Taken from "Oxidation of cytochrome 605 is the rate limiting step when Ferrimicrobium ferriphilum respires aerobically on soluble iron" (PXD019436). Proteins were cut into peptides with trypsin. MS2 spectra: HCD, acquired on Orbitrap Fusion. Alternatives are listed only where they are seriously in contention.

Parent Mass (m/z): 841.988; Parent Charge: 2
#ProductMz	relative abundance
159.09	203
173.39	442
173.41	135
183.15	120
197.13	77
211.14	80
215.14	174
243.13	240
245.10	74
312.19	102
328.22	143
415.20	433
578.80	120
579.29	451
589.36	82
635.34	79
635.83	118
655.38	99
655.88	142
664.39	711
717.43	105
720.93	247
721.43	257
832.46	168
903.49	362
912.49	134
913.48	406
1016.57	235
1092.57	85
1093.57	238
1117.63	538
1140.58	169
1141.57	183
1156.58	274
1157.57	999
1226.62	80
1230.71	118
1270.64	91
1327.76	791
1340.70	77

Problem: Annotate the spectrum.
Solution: {"183.15": "int. LP-28", "211.14": "int. LP", "215.14": "a2", "243.13": "b2", "312.19": "int. PIT", "328.22": "a3", "589.36": "y5", "655.38": "y12-18(2+)", "655.88": "y12-18(2+)+i", "664.39": "y12(2+)", "717.43": "y6", "720.93": "y13(2+)", "721.43": "y13(2+)+i", "832.46": "y7", "903.49": "y8", "1016.57": "y9", "1117.63": "y10", "1230.71": "y11", "1327.76": "y12"}

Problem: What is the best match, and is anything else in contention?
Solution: EILPITLADQTVLTR
Est. probability: 99%

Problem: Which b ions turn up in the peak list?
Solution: b2.

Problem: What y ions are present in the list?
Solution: y5, y6, y7, y8, y9, y10, y11, y12 and y13.